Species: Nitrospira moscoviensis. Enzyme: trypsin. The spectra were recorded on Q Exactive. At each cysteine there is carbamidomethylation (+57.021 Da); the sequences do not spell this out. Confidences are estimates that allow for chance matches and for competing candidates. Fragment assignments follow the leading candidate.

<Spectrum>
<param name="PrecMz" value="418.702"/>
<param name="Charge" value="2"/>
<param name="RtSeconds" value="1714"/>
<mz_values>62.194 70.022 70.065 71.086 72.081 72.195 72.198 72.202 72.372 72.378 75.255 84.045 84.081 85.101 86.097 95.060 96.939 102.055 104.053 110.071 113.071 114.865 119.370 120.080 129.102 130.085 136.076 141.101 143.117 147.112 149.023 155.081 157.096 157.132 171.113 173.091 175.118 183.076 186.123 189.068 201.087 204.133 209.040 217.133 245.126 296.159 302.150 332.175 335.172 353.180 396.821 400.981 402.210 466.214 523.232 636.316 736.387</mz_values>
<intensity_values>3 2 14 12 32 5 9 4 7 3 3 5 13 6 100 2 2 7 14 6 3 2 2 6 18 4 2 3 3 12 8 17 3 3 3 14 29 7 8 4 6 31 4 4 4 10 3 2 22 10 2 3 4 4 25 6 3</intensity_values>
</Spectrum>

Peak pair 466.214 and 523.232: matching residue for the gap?
Gap of 57.018 observed, consistent with residue mass 57.021 for glycine (G).

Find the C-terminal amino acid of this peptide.
Lysine [K].

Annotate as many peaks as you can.
147.112: y1 | 204.133: y2 | 335.172: y3 | 466.214: y4 | 523.232: y5 | 636.316: y6 | 201.087: b2 | 129.102: y1-H2O | 130.085: y1-NH3 | 186.123: y2-H2O | 183.076: b2-H2O | 296.159: b3-H2O | 353.180: b4-H2O | 102.055: a1 | 173.091: a2 | 143.117: LG-CO internal | 171.113: LG internal | 189.068: GM internal | 302.150: LGM internal | 84.045: imm E-H2O | 84.081: imm K-NH3 | 86.097: imm L/I | 104.053: imm M

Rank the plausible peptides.
EALGMMGK
Estimated probability: 99%

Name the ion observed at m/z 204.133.
At m/z 204.133: y2, corresponding to the last 2 residues (GK), charge 1+.

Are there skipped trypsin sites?
There are none.